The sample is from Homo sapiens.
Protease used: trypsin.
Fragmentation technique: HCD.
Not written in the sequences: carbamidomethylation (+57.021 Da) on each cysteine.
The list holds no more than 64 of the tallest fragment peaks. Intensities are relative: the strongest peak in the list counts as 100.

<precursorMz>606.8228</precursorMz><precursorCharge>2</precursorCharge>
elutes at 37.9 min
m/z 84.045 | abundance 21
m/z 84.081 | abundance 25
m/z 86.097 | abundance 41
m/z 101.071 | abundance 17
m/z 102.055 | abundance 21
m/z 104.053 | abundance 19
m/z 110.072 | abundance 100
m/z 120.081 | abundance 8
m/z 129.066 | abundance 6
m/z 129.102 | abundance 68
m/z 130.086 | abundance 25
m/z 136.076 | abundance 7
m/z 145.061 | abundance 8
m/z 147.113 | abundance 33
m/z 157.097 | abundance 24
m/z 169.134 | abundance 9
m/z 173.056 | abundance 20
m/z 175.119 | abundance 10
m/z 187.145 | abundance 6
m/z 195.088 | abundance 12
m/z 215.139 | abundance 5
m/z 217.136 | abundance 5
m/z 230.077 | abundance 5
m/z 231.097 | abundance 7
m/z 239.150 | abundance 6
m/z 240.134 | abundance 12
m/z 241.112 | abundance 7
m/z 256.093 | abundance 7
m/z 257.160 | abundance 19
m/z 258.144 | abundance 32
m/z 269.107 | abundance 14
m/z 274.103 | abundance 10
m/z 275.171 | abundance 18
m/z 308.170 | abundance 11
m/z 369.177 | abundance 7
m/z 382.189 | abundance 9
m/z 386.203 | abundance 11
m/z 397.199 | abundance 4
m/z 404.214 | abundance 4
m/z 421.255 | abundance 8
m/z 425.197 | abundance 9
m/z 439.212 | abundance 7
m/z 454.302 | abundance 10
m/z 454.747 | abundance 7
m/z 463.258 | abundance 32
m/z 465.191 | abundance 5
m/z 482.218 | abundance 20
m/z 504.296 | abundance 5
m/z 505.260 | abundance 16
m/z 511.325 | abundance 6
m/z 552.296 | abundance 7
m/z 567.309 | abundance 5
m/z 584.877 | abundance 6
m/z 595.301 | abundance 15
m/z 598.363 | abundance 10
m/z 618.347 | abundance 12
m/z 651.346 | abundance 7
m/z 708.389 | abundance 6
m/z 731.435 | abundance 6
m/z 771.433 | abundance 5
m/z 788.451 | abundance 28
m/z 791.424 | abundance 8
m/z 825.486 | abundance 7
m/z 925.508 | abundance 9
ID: (carb)-LMHGILTEQK (very strong, 99%)
Modifications: carbamylation on the N-terminus
Formula: C52H89N15O16S
Monoisotopic mass: 1211.6332 Da
Precursor mass error: -1.8 ppm
Intensity explained: 79%
Cleavages seen: 9 of 9
Protein match: Estradiol 17-beta-dehydrogenase 11 (HSD17B11, Q8NBQ5)
Protein's organism: Homo sapiens
Residues the ladder does not order: none
Ion assignments: 147.113 = y1 | 275.171 = y2 | 404.214 = y3 | 505.260 = y4 | 618.347 = y5 | 731.435 = y6 | 788.451 = y7 | 925.508 = y8 | 463.258 = y8++ | 157.097 = b1 | 425.197 = b3 | 482.218 = b4 | 595.301 = b5 | 708.389 = b6 | 130.086 = y1-NH3 | 257.160 = y2-H2O | 258.144 = y2-NH3 | 386.203 = y3-H2O | 454.747 = y8-NH3++ | 791.424 = b7-H2O | 129.102 = a1 | 397.199 = a3 | 567.309 = a5 | 187.145 = internal-LT-CO | 195.088 = internal-HG | 215.139 = internal-LT | 231.097 = internal-TE | 241.112 = internal-MH-CO | 269.107 = internal-MH | 308.170 = internal-HGI | 421.255 = internal-HGIL | 439.212 = internal-MHGI | 84.045 = Imm-E-H2O | 84.081 = Imm-K-NH3 | 86.097 = Imm-L/I | 101.071 = Imm-Q | 102.055 = Imm-E | 104.053 = Imm-M | 110.072 = Imm-H